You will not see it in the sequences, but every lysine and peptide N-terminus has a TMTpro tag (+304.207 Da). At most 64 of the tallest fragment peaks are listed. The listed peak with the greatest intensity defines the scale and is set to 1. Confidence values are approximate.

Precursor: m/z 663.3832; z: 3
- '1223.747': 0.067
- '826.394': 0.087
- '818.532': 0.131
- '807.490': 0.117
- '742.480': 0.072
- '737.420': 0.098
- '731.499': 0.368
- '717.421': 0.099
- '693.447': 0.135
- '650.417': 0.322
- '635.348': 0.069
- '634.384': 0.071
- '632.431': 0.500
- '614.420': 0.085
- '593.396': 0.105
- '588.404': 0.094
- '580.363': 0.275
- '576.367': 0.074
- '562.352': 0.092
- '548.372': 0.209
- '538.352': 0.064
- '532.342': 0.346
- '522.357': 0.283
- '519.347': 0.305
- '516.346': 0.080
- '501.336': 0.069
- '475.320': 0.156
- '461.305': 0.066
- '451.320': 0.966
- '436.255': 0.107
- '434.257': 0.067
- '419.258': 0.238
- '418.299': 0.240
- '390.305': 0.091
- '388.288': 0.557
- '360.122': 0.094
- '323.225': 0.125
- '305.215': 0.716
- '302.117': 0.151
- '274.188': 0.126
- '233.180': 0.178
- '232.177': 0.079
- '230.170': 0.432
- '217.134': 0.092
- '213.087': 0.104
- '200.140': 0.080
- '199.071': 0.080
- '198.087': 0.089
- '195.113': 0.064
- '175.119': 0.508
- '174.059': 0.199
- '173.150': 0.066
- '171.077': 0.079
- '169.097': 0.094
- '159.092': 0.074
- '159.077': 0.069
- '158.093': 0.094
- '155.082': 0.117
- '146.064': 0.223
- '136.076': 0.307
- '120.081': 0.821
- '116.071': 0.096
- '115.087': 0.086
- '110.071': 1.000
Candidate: ITLVSSGSGTMGAAK
Certainty: 99%
Not ruled out: -
Modifications: only the fixed ones
Theoretical neutral mass: 1987.1269 Da
Precursor error: +0.4 ppm
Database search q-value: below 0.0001
Precursor neutral mass: 1987.128 Da
Order taken from the database: S6-M11
Marked peaks:
  451.320 y1 +K
  522.357 y2 +A
  593.396 y3 +A
  650.417 y4 +G
  418.299 b1 +I
  519.347 b2 +T
  632.431 b3 +L
  731.499 b4 +V
  818.532 b5 +S
  576.367 y3-NH3
  501.336 b2-H2O
  614.420 b3-H2O
  390.305 a1
  305.215 tag ion

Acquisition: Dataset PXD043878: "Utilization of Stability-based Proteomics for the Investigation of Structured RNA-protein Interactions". organism=Homo sapiens. Proteins were digested with trypsin. MS instrument: Orbitrap Exploris 480 | fragmentation: HCD.